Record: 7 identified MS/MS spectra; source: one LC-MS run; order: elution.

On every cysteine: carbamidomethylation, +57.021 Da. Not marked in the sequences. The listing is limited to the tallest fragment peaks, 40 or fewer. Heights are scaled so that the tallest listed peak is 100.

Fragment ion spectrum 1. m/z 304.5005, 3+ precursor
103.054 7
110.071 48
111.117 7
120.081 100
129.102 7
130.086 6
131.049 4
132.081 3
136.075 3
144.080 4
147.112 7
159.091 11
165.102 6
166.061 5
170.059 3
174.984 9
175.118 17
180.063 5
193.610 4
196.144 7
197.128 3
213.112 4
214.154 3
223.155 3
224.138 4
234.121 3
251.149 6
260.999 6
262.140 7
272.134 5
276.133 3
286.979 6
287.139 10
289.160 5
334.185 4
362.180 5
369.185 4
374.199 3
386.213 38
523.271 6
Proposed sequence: FQLHPNR
Conf.: 0.98
Modified residues: none; Monoisotopic mass: 910.4773 Da; Precursor error: +2.6 ppm
Explained peaks:
103.054 7 n/a
110.071 48 imm H
111.117 7 n/a
120.081 100 imm F
129.102 7 n/a
130.086 6 n/a
131.049 4 n/a
132.081 3 n/a
136.075 3 n/a
144.080 4 n/a
147.112 7 n/a
159.091 11 n/a
165.102 6 n/a
166.061 5 n/a
170.059 3 n/a
174.984 9 n/a
175.118 17 y1
180.063 5 n/a
193.610 4 y3++
196.144 7 n/a
197.128 3 n/a
213.112 4 n/a
214.154 3 n/a
223.155 3 int(LH-CO)
224.138 4 n/a
234.121 3 n/a
251.149 6 int(LH)
260.999 6 n/a
262.140 7 y4++
272.134 5 y2-NH3
276.133 3 b2
286.979 6 n/a
287.139 10 n/a
289.160 5 y2
334.185 4 n/a
362.180 5 n/a
369.185 4 b6++
374.199 3 y6-NH3++
386.213 38 y3
523.271 6 y4

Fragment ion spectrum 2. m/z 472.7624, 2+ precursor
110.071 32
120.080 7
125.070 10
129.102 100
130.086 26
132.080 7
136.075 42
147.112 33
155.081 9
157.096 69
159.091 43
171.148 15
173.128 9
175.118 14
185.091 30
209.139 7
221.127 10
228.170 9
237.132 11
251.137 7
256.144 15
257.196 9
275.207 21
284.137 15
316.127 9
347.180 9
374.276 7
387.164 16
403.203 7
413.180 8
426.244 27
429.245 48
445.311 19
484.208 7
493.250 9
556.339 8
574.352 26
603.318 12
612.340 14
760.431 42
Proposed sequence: SPWEAVKK
Conf.: 0.99
Modified residues: none; Monoisotopic mass: 943.5127 Da; Precursor error: -2.6 ppm
Explained peaks:
110.071 32 n/a
120.080 7 n/a
125.070 10 n/a
129.102 100 y1-H2O
130.086 26 y1-NH3
132.080 7 n/a
136.075 42 n/a
147.112 33 y1
155.081 9 n/a
157.096 69 a2
159.091 43 imm W
171.148 15 n/a
173.128 9 n/a
175.118 14 n/a
185.091 30 b2
209.139 7 n/a
221.127 10 n/a
228.170 9 int(VK)
237.132 11 n/a
251.137 7 n/a
256.144 15 int(PW-CO)
257.196 9 y2-H2O
275.207 21 y2
284.137 15 int(PW)
316.127 9 int(WE)
347.180 9 n/a
374.276 7 y3
387.164 16 int(WEA)
403.203 7 n/a
413.180 8 int(PWE)
426.244 27 n/a
429.245 48 y7++
445.311 19 y4
484.208 7 n/a
493.250 9 n/a
556.339 8 y5-H2O
574.352 26 y5
603.318 12 n/a
612.340 14 n/a
760.431 42 y6

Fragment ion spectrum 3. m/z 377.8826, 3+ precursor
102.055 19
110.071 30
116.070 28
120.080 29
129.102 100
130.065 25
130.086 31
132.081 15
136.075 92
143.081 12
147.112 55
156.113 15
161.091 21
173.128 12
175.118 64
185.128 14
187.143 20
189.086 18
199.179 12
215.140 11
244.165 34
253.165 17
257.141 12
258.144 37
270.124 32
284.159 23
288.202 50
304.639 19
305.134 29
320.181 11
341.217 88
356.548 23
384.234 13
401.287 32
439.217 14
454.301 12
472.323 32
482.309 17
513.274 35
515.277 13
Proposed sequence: IRNEM[+15.9949]ALLR
Conf.: 0.99
Modified residues: oxidation on M5; Monoisotopic mass: 1130.6230 Da; Precursor error: +2.6 ppm
Explained peaks:
102.055 19 imm E
110.071 30 n/a
116.070 28 n/a
120.080 29 n/a
129.102 100 n/a
130.065 25 n/a
130.086 31 n/a
132.081 15 n/a
136.075 92 n/a
143.081 12 n/a
147.112 55 n/a
156.113 15 n/a
161.091 21 n/a
173.128 12 n/a
175.118 64 y1
185.128 14 n/a
187.143 20 n/a
189.086 18 n/a
199.179 12 n/a
215.140 11 n/a
244.165 34 n/a
253.165 17 b2-NH3
257.141 12 b4++
258.144 37 n/a
270.124 32 n/a
284.159 23 n/a
288.202 50 y2
304.639 19 n/a
305.134 29 n/a
320.181 11 n/a
341.217 88 n/a
356.548 23 precursor-CH4SO+++
384.234 13 b3
401.287 32 y3
439.217 14 n/a
454.301 12 n/a
472.323 32 y4
482.309 17 n/a
513.274 35 b4
515.277 13 n/a

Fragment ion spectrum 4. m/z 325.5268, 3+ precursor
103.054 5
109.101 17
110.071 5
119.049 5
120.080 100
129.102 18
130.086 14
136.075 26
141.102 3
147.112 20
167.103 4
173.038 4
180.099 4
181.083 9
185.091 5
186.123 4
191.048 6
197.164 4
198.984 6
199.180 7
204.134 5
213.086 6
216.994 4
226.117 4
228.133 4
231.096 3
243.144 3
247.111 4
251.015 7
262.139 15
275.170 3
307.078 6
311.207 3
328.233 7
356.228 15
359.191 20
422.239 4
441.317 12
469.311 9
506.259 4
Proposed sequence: KGGLIFPDK
Conf.: 0.99
Modified residues: none; Monoisotopic mass: 973.5597 Da; Precursor error: -1.1 ppm
Explained peaks:
103.054 5 n/a
109.101 17 n/a
110.071 5 n/a
119.049 5 n/a
120.080 100 imm F
129.102 18 y1-H2O
130.086 14 y1-NH3
136.075 26 n/a
141.102 3 n/a
147.112 20 y1
167.103 4 n/a
173.038 4 n/a
180.099 4 y3++
181.083 9 n/a
185.091 5 int(PD-CO)
186.123 4 b2
191.048 6 n/a
197.164 4 n/a
198.984 6 n/a
199.180 7 n/a
204.134 5 n/a
213.086 6 int(PD)
216.994 4 n/a
226.117 4 b3-NH3
228.133 4 int(GGL)
231.096 3 n/a
243.144 3 b3
247.111 4 n/a
251.015 7 n/a
262.139 15 y2
275.170 3 n/a
307.078 6 n/a
311.207 3 n/a
328.233 7 a4
356.228 15 b4
359.191 20 y3
422.239 4 n/a
441.317 12 a5
469.311 9 b5
506.259 4 y4

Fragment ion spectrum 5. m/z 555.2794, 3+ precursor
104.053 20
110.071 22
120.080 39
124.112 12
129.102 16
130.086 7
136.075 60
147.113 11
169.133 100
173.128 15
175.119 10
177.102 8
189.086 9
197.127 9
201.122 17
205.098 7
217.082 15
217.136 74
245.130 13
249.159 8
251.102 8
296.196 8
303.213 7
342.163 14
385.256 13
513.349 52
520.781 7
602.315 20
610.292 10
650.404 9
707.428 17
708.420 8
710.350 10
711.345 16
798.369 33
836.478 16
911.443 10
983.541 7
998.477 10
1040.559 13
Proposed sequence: IMTDYGFEGHPLRK
Conf.: 0.99
Modified residues: none; Monoisotopic mass: 1662.8188 Da; Precursor error: -1.5 ppm
Explained peaks:
104.053 20 imm M
110.071 22 imm H
120.080 39 imm F
124.112 12 n/a
129.102 16 y1-H2O
130.086 7 y1-NH3
136.075 60 imm Y
147.113 11 y1
169.133 100 n/a
173.128 15 n/a
175.119 10 n/a
177.102 8 int(GF-CO)
189.086 9 int(TD-CO)
197.127 9 n/a
201.122 17 n/a
205.098 7 int(GF)
217.082 15 int(TD)
217.136 74 a2
245.130 13 b2
249.159 8 n/a
251.102 8 n/a
296.196 8 n/a
303.213 7 y2
342.163 14 n/a
385.256 13 n/a
513.349 52 y4
520.781 7 y9++
602.315 20 y10++
610.292 10 n/a
650.404 9 y5
707.428 17 y6
708.420 8 n/a
710.350 10 y12++
711.345 16 n/a
798.369 33 n/a
836.478 16 y7
911.443 10 n/a
983.541 7 y8
998.477 10 n/a
1040.559 13 y9

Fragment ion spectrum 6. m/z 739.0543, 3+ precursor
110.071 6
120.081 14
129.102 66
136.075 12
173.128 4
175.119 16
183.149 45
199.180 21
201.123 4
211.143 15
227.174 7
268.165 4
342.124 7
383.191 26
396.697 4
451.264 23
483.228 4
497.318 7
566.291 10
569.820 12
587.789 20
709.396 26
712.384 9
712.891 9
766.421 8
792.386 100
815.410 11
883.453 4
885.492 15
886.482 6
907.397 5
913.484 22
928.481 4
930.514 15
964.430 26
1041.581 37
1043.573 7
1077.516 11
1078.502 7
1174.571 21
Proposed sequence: IINRPDGFKPLGDPEDYIR
Conf.: 0.99
Modified residues: none; Monoisotopic mass: 2214.1433 Da; Precursor error: -1.0 ppm
Explained peaks:
110.071 6 n/a
120.081 14 imm F
129.102 66 n/a
136.075 12 imm Y
173.128 4 n/a
175.119 16 y1
183.149 45 int(PL-CO)
199.180 21 a2
201.123 4 n/a
211.143 15 int(PL)
227.174 7 b2
268.165 4 int(PLG)
342.124 7 n/a
383.191 26 int(PLGD)
396.697 4 y6++
451.264 23 y3
483.228 4 int(NRPD)
497.318 7 b4
566.291 10 y4
569.820 12 b10++
587.789 20 y10++
709.396 26 b6
712.384 9 b13++
712.891 9 b13++ M+1
766.421 8 b7
792.386 100 y6
815.410 11 n/a
883.453 4 n/a
885.492 15 a8
886.482 6 n/a
907.397 5 n/a
913.484 22 b8
928.481 4 n/a
930.514 15 n/a
964.430 26 y8
1041.581 37 b9
1043.573 7 n/a
1077.516 11 y9
1078.502 7 n/a
1174.571 21 y10

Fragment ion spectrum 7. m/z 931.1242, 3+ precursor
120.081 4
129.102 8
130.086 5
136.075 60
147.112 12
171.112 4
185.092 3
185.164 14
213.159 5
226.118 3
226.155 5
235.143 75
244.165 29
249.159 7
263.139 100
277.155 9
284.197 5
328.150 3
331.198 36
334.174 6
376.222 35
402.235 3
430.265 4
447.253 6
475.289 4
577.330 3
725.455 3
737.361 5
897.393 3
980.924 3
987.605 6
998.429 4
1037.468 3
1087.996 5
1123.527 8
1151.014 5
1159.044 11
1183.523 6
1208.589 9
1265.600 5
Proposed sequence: VFLVAATLRPETM[+15.9949]YGQTCCFVSPK
Conf.: 0.90
Modified residues: oxidation on M13; Monoisotopic mass: 2790.3543 Da; Precursor error: -1.3 ppm
Explained peaks:
120.081 4 imm F
129.102 8 y1-H2O
130.086 5 y1-NH3
136.075 60 imm Y
147.112 12 y1
171.112 4 n/a
185.092 3 n/a
185.164 14 n/a
213.159 5 n/a
226.118 3 n/a
226.155 5 y2-H2O
235.143 75 n/a
244.165 29 y2
249.159 7 n/a
263.139 100 n/a
277.155 9 n/a
284.197 5 int(LVA)
328.150 3 int(PET)
331.198 36 y3
334.174 6 int(FVS)
376.222 35 n/a
402.235 3 n/a
430.265 4 y4
447.253 6 n/a
475.289 4 n/a
577.330 3 y5
725.455 3 n/a
737.361 5 y6
897.393 3 y7
980.924 3 n/a
987.605 6 n/a
998.429 4 y8
1037.468 3 n/a
1087.996 5 n/a
1123.527 8 n/a
1151.014 5 n/a
1159.044 11 n/a
1183.523 6 y10
1208.589 9 n/a
1265.600 5 b22-H2O++

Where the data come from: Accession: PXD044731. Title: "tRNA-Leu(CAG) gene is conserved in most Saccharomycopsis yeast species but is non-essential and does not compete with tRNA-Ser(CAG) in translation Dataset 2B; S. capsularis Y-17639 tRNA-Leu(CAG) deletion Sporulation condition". The material is from Saccharomycopsis capsularis. Conditions of this sample: strain: NRRL Y-17639; genotype: tRNA-Leu(CAG) deletion; material: cells; treatment: sporulation condition; medium: YM agar; time: 24 days at 25 °C. Peptides were generated by digestion with trypsin. The measurements used Q Exactive as the mass spectrometer and HCD for fragmentation.